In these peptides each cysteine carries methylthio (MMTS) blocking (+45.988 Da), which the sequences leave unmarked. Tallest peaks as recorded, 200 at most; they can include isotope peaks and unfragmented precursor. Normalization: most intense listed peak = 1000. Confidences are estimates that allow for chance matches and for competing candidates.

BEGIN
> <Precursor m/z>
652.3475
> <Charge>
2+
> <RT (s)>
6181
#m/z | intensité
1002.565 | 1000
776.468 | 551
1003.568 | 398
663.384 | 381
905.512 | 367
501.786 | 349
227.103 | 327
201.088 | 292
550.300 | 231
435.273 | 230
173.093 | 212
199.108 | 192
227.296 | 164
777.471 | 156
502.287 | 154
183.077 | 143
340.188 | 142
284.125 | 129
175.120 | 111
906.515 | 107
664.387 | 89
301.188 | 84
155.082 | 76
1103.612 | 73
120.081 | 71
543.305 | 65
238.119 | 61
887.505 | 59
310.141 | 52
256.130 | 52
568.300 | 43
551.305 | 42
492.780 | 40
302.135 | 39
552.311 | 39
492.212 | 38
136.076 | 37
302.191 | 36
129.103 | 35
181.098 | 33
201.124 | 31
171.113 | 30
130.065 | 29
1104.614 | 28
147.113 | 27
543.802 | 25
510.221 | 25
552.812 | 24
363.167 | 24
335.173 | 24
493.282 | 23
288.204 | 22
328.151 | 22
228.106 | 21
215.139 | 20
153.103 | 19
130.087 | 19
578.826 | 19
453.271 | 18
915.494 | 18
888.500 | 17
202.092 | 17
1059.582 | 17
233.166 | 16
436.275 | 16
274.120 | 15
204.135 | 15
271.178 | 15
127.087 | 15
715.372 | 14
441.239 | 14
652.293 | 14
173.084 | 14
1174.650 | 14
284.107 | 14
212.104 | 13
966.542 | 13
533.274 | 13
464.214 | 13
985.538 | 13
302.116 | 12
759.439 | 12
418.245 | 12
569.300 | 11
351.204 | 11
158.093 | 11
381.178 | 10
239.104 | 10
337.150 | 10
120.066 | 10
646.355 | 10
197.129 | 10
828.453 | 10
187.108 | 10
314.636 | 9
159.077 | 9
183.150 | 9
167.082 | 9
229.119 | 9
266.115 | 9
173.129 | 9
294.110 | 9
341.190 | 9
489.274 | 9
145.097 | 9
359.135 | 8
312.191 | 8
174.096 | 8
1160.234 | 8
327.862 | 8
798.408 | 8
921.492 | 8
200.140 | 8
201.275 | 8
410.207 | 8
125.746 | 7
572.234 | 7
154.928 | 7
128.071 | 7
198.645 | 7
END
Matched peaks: 175.120 y1; 288.204 y2; 435.273 y3; 550.300 y4; 663.384 y5; 776.468 y6; 905.512 y7; 1002.565 y8; 501.786 y8²⁺; 1103.612 y9; 1174.650 y10; 201.088 b2; 302.135 b3; 158.093 y1-NH3; 271.178 y2-NH3; 418.245 y3-NH3; 533.274 y4-NH3; 646.355 y5-NH3; 759.439 y6-NH3; 887.505 y7-H2O; 985.538 y8-NH3; 492.780 y8-H2O²⁺; 543.305 y9-H2O²⁺; 578.826 y10-H2O²⁺; 183.077 b2-H2O; 284.125 b3-H2O; 381.178 b4-H2O; 510.221 b5-H2O; 173.093 a2; 171.113 internal TP-CO; 181.098 internal TP-H2O; 199.108 internal TP; 201.124 internal LD-CO; 227.103 internal PE; 229.119 internal LD; 310.141 internal TPE-H2O; 328.151 internal TPE; 340.188 internal PEL; 441.239 internal TPEL; 453.271 internal PELL; 489.274 internal LLDF; 568.300 internal PELLD; 715.372 internal PELLDF; 120.081 imm. F; 174.096 a2 iso1; 202.092 b2 iso1; 228.106 internal PE iso1; 341.190 internal PEL iso1; 436.275 y3 iso1; 493.282 y8-H2O²⁺ iso1; 502.287 y8²⁺ iso1; 543.802 y9-H2O²⁺ iso1; 551.305 y4 iso1; 569.300 internal PELLD iso1; 664.387 y5 iso1; 777.471 y6 iso1; 906.515 y7 iso1; 1003.568 y8 iso1; 1104.614 y9 iso1
Leading candidate: EATPELLDFIR
Conf.: very strong
Mods: none
Matched intensity: 84%
Cleavages seen: 10 of 10
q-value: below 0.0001
Observed mass: 1302.680 Da
Residues whose order the peaks leave open: none

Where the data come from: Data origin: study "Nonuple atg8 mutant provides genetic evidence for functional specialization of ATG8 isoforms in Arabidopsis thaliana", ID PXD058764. Sample source (organism): Arabidopsis thaliana. Conditions of this sample: strain: Col-0; material: seedlings, 7-day-old; extract: streptavidin pull-down of biotinylated proteins, on-bead trypsin digest. Proteins were subjected to digestion with trypsin. Run on Orbitrap Exploris 480, fragmented with HCD.